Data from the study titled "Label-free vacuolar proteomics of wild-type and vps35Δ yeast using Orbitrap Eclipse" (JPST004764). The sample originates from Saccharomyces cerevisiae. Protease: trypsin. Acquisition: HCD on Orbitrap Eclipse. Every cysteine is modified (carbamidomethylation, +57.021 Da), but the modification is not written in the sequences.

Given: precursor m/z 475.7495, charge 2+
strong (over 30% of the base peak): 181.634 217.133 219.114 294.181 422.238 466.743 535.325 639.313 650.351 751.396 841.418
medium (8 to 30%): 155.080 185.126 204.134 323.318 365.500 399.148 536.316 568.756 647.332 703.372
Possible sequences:
  QATDLQFK (confidence 0.99)
PTMs: none
Elemental formula: C42H67N11O14
Matched intensity: 48%
Bond coverage: 5 of 7
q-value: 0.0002
Organism: Saccharomyces cerevisiae
Stretches of unproven order: Q1-A2, F7-K8
Fragment assignments: 294.181 [y2], 399.148 [b4-NH3], 422.238 [y3], 466.743 [precursor-H2O++], 535.325 [y4], 639.313 [b6-H2O], 650.351 [y5], 751.396 [y6]